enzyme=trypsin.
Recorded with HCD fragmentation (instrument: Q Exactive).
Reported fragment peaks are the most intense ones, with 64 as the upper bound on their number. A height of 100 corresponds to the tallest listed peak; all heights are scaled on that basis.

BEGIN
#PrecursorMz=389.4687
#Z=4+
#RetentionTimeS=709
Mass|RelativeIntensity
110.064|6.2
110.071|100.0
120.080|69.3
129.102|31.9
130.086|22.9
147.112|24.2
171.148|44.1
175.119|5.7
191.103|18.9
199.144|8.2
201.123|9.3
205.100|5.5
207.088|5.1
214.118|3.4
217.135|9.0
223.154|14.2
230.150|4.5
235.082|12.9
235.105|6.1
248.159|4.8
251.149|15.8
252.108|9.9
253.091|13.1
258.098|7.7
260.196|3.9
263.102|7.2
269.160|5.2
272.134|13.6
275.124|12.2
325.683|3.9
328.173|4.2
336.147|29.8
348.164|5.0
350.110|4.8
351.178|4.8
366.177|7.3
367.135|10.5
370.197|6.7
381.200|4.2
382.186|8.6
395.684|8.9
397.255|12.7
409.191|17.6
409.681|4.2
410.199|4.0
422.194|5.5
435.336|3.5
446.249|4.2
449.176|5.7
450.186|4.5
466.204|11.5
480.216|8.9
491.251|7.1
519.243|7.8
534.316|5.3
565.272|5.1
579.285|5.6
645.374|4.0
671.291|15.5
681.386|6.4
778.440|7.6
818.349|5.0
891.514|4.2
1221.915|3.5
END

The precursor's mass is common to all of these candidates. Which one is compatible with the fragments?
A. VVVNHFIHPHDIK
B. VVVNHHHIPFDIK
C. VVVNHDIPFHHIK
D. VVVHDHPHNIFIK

Option C. Count of matched b and y ions: 3 for A, 3 for B, 8 for C and 3 for D.

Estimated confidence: 0.99
Assigned peaks: 110.07 is immonium H; 120.08 is immonium F; 129.10 is y1-18; 130.09 is y1-17; 147.11 is y1; 171.15 is a2; 199.14 is b2; 214.12 is internal-VN; 223.15 is internal-HI-28; 251.15 is internal-HI; 252.11 is internal-NH; 253.09 is internal-HD; 260.20 is y2; 275.12 is internal-HH; 351.18 is internal-VNH; 366.18 is internal-HDI; 367.14 is internal-NHD; 382.19 is internal-PFH; 397.26 is y3; 422.19 is internal-FHH; 466.20 is internal-VNHD; 480.22 is internal-NHDI; 519.24 is internal-PFHH; 534.32 is y4; 681.39 is y5; 778.44 is y6; 891.51 is y7